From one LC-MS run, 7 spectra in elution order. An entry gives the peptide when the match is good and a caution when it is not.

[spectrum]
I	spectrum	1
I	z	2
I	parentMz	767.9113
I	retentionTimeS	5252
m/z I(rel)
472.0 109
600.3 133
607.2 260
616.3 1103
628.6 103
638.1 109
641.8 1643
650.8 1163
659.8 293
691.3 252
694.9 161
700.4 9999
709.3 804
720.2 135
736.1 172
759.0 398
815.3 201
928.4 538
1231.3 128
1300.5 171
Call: (tmt)-ELQSQISDTSVV
Probability: 90%
Lower-ranked matches: none in contention
Error: -0.6 ppm; Observed mass: 1533.808 Da; Order not shown by the fragments: E1-Q3, S4-Q5, S7-V12
Ions assigned: 600.3 is b3, 607.2 is y6, 759.0 is prec-H2O(2+), 815.3 is b5, 928.4 is b6

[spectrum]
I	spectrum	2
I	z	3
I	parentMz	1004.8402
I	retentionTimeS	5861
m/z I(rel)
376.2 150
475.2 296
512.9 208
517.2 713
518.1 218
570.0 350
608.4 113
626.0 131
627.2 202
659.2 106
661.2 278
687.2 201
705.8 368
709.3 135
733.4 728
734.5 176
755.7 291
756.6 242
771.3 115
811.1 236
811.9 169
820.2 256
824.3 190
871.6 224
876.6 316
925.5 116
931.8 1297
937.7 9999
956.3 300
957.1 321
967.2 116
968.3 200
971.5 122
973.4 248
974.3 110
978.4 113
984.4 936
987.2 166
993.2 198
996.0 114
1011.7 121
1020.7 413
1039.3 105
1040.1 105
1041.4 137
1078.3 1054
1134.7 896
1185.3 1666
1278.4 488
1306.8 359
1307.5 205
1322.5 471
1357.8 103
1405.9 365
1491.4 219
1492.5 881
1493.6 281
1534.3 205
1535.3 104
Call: TTPTGWTLDQC(cam)IQTGVDNPGHPFIK(tmt)
Probability: 99%
Lower-ranked matches: none in contention
Error: -0.9 ppm; Protein's organism: Mus musculus; Observed mass: 3011.499 Da; Order not shown by the fragments: P3-T4, Q10-C11, Q13-D17, P19-H21, P22-K25
Ions assigned: 512.9 is y7(2+), 570.0 is y8(2+), 733.4 is y4, 734.5 is y4 iso1, 811.1 is y13-H2O(2+), 820.2 is y13(2+), 876.6 is y14(2+), 931.8 is y23-H2O(3+) or y23-NH3(3+), 937.7 is y23(3+) or b17(2+), 973.4 is b9, 974.3 is b9 iso1, 1020.7 is y16(2+), 1078.3 is y17(2+), 1134.7 is y18(2+), 1185.3 is y19(2+), 1278.4 is y20(2+), 1306.8 is y21(2+), 1405.9 is y23(2+)

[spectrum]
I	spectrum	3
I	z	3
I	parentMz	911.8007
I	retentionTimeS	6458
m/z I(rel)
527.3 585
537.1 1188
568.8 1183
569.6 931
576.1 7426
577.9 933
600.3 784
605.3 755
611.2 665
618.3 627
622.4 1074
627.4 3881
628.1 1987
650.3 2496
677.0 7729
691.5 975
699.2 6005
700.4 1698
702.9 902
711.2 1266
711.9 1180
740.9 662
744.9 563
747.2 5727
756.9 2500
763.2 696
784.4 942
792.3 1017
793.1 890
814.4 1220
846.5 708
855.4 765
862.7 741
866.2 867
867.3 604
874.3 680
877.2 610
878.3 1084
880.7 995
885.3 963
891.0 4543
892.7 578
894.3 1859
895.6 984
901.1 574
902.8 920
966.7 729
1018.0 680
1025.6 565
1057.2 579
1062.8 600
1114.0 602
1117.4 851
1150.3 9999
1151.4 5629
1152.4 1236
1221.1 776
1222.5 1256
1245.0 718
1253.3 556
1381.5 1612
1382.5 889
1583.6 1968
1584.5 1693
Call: (tmt)-NAANVPAGTEVVC(cam)APPTAYIDFAR
Probability: 90%
Lower-ranked matches: none in contention
Error: +0.3 ppm; Protein's organism: Mus musculus; Observed mass: 2732.380 Da; Order not shown by the fragments: N1-N4, P6-T9, P16-T17, I20-R24
Ions assigned: 527.3 is y9(2+), 576.1 is y10(2+), 577.9 is b10(2+), 600.3 is b4, 611.2 is y11(2+), 627.4 is b11(2+), 677.0 is b12(2+), 691.5 is y12(2+), 699.2 is b5, 700.4 is b5 iso1, 740.9 is y13(2+), 756.9 is b13(2+), 784.4 is y6, 792.3 is b14(2+), 855.4 is y7, 1018.0 is y19(2+), 1025.6 is b9, 1057.2 is b19(2+), 1150.3 is y10, 1151.4 is y10 iso1, 1381.5 is y12, 1382.5 is y12 iso1, 1583.6 is b14, 1584.5 is b14 iso1

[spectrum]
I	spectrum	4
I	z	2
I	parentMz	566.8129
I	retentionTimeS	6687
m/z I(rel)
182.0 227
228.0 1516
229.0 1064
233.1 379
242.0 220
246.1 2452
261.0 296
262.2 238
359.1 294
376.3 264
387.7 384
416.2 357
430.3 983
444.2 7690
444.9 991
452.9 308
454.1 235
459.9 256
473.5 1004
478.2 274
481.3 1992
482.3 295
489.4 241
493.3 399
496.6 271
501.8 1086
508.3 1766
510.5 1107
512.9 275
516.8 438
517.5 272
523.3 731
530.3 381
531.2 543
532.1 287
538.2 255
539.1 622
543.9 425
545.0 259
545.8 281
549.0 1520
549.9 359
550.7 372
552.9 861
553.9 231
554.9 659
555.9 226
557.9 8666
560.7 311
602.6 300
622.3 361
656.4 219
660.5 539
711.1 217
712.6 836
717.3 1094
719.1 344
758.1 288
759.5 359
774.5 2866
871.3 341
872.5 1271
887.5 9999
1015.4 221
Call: (tmt)-ENPFGIQV
Probability: 98%
Lower-ranked matches: none in contention
Error: -1.3 ppm; Observed mass: 1131.611 Da; Order not shown by the fragments: E1-N2, P3-F4, G5-I6, Q7-V8
Ions assigned: 246.1 is y2, 416.2 is y4, 473.5 is b2, 557.9 is prec-H2O(2+), 660.5 is y6, 717.3 is b4, 774.5 is y7 or b5, 887.5 is b6

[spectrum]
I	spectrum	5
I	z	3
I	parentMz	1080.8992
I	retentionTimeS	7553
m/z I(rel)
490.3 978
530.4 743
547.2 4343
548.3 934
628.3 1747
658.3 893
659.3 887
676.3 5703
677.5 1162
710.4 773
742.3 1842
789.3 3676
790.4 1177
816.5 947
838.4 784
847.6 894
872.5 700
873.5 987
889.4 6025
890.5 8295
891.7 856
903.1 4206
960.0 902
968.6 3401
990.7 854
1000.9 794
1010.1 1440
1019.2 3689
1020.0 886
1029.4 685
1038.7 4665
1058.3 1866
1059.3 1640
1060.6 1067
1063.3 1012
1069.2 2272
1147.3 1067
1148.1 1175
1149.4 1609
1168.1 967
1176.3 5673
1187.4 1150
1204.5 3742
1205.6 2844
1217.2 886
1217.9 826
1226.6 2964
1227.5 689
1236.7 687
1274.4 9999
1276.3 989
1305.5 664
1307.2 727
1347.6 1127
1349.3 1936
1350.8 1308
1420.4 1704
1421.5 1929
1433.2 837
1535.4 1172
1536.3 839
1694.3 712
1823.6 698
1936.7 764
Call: (tmt)-ELGVNFPYSLADGTELTGAWTIEGNK(tmt)
Probability: 99%
Lower-ranked matches: none in contention
Error: +0.1 ppm; Protein's organism: Mus musculus; Observed mass: 3239.676 Da; Order not shown by the fragments: E1-V4, P7-Y8, L10-T14, E15-L16, A19-W20, N25-K26
Ions assigned: 490.3 is y2, 547.2 is y3, 548.3 is y3 iso1, 628.3 is b4, 658.3 is y4-H2O, 676.3 is y4, 677.5 is y4 iso1, 742.3 is b5, 789.3 is y5, 790.4 is y5 iso1, 838.4 is b14-H2O(2+), 847.6 is b14(2+), 889.4 is b6, 890.5 is y6, 891.7 is y6 iso1, 903.1 is b15-H2O(2+), 968.6 is b16(2+), 1010.1 is b17-H2O(2+), 1019.2 is b17(2+), 1038.7 is b18-H2O(2+), 1058.3 is y7-H2O, 1147.3 is y8, 1149.4 is b8, 1176.3 is y20(2+) or b20(2+), 1187.4 is y9-NH3, 1204.5 is y9, 1205.6 is y9 iso1, 1226.6 is b21(2+), 1236.7 is b9, 1274.4 is b22-H2O(2+), 1305.5 is y10, 1307.2 is y22(2+), 1347.6 is b23(2+) or y23-H2O(2+)

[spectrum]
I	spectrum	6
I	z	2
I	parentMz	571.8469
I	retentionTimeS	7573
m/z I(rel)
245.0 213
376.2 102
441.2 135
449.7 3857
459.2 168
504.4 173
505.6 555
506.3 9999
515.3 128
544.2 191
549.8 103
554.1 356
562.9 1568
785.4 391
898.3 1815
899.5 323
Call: (tmt)-LSPEELLL
Probability: 70%
Lower-ranked matches: none in contention
Observed mass: 1141.679 Da
Ions assigned: 245.0 is y2, 562.9 is prec-H2O(2+), 785.4 is b5, 898.3 is b6, 899.5 is b6 iso1

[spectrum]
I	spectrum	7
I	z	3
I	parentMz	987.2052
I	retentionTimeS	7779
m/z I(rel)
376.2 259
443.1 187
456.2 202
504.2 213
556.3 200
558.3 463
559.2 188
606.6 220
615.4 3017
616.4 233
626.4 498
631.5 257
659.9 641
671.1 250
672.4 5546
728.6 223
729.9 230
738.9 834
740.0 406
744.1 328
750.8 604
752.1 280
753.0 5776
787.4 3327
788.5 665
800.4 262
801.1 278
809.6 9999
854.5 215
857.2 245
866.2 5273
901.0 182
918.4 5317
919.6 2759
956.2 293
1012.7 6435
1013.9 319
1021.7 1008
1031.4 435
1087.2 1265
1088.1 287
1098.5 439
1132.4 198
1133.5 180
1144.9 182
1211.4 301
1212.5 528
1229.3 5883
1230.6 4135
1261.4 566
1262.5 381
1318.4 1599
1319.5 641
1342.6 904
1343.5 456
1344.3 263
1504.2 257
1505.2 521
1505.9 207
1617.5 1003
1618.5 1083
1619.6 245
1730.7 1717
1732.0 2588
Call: (tmt)-IIGINNDEYGWILPTIMDPAQK(tmt)
Probability: 99%
Lower-ranked matches: none in contention
Error: +0.2 ppm; Protein's organism: Mus musculus; Observed mass: 2958.594 Da; Order not shown by the fragments: I1-I2, G3-N6, D7-E8, P19-A20
Ions assigned: 376.2 is y1, 456.2 is b2, 504.2 is y2, 615.4 is y9(2+), 672.4 is y4, 753.0 is b11(2+), 787.4 is y5, 788.5 is y5 iso1, 809.6 is b12(2+), 854.5 is b6, 866.2 is b13(2+), 918.4 is y6, 1012.7 is b16-H2O(2+), 1021.7 is b16(2+), 1031.4 is y7, 1087.2 is b17(2+), 1098.5 is b8, 1132.4 is y8, 1133.5 is y8 iso1, 1211.4 is y9-H2O, 1229.3 is y9, 1261.4 is b9, 1262.5 is b9 iso1, 1318.4 is b10, 1319.5 is b10 iso1, 1342.6 is y10, 1343.5 is y10 iso1, 1617.5 is b12, 1618.5 is b12 iso1, 1730.7 is b13

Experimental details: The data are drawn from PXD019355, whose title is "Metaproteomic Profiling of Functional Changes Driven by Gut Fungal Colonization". Derived from Mus musculus. Jejunal tissue lysed by bead-beating, trypsin digested, TMT 6-plex labelled, C18 nanoLC 120 min gradient, Orbitrap Fusion Lumos with MS2 and MS3 (SPS) acquisition. Recorded for this sample: material: jejunal tissue. Proteins were proteolysed with trypsin. Peptides were fragmented with CID and the spectra were recorded on Orbitrap Fusion Lumos. MS2 resolution: low (0.5 m/z tolerance).